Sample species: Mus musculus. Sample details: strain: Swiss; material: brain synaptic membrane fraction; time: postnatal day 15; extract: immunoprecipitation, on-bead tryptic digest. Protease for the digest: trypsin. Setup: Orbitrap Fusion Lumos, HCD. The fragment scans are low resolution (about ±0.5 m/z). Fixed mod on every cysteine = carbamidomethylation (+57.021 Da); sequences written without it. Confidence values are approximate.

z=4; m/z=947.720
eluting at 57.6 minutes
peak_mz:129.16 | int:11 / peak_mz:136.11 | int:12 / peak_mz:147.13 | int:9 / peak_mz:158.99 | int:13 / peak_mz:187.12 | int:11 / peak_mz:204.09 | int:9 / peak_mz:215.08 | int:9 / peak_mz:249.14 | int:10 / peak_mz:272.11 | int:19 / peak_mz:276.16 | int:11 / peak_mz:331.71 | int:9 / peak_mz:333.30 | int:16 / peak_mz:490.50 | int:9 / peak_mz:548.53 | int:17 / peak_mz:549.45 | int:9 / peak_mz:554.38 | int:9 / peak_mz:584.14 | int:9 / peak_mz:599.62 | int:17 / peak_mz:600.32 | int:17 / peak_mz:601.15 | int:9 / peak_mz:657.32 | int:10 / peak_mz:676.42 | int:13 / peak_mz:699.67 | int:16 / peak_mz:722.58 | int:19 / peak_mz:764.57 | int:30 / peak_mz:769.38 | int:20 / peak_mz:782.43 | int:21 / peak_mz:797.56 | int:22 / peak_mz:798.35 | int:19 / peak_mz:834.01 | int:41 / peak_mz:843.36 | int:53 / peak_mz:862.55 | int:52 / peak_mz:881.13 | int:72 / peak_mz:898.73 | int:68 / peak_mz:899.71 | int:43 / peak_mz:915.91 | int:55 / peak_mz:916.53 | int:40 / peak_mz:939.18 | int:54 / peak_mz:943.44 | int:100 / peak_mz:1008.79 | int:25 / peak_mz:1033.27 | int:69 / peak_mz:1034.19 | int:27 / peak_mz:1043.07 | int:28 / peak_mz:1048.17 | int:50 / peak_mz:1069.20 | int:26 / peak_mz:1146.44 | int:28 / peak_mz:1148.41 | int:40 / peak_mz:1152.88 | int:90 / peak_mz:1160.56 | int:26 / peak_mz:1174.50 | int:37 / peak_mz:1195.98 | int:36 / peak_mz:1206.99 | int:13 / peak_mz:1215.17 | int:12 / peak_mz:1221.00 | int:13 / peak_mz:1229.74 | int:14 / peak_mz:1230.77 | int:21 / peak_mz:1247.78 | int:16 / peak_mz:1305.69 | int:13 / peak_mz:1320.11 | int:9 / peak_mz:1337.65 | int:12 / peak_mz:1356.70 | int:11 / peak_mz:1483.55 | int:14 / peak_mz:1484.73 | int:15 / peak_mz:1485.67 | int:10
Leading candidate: SPSDRDSASIVTIDAHAPHHPVVHLSAGSTPWEWK (90%)
Intensity explained: 49% | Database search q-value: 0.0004 | Protein: Phospholipid phosphatase-related protein type 3 (Plppr3, Q7TPB0) | Location: 575-609 | Observed mass: 3786.851 Da
Peak annotations:
y1 +K	147.13
y2 +W	333.30
y10	1148.41
y16++	915.91
y18++ +PH	1033.27
y21+++ +AHA	782.43
y24++ +TID	1337.65
b3 +SPS	272.11
b17++	862.55
b20++ +PHH	1048.17
b22++ +PV	1146.44
b22+++	764.57
b23++ +V	1195.98
b23+++	797.56
b24+++ +H	843.36
b25+++ +L	881.13
b33+++	1152.88
y1-H2O	129.16
prec-H2O++++	943.44
W immonium	158.99